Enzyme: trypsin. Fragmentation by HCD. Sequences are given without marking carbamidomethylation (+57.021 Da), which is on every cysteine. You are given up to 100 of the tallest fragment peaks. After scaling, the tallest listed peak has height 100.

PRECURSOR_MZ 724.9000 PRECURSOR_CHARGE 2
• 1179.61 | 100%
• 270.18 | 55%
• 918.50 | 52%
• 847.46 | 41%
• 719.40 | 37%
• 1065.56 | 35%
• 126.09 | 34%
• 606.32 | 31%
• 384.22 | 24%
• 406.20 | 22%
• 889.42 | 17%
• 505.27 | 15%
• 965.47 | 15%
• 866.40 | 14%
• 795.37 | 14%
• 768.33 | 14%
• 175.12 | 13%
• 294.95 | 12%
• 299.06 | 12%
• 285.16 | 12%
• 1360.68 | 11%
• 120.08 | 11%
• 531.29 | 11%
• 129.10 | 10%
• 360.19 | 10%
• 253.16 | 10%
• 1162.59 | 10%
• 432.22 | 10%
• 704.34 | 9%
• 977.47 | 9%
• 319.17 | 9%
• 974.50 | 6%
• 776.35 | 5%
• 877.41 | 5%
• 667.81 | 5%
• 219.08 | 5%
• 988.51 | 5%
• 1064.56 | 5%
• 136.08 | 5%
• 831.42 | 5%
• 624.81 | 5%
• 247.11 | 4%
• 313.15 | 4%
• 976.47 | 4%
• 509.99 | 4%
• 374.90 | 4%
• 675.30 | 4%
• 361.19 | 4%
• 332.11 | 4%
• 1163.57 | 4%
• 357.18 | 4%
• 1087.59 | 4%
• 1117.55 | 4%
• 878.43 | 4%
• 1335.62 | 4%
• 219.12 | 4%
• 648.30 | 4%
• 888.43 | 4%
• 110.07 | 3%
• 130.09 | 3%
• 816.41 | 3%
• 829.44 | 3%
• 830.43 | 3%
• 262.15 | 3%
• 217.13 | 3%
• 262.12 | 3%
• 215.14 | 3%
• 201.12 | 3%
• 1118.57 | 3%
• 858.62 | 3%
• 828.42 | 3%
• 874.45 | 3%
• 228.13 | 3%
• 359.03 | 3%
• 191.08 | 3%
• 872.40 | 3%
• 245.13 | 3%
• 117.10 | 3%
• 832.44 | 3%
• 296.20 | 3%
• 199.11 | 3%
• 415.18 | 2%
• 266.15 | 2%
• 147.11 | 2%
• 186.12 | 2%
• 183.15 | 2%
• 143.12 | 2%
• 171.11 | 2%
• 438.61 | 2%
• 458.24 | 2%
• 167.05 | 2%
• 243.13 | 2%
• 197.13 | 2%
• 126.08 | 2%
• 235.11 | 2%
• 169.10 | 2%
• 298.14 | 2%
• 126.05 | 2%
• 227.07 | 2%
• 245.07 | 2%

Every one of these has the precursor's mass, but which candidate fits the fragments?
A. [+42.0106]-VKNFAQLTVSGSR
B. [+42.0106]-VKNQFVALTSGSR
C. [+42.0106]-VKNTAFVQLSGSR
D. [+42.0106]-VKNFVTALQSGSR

The answer is A. Ion types: b and y; matched: 14 for A, 8 for B, 8 for C and 10 for D.

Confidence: 98%
Explained peaks: immonium F (120.08), y1 (175.12), int. LT-H2O (197.13), int. TV (201.12), int. LT (215.14), b2-NH3 (253.16), int. NF (262.12), y2 (262.15), b2 (270.18), y3 (319.17), b3 (384.22), y4 (406.20), y5 (505.27), b4 (531.29), y6 (606.32), y7 (719.40), y8-NH3 (830.43), y8 (847.46), y9 (918.50), y10 (1065.56), y11-NH3 (1162.59), y11 (1179.61)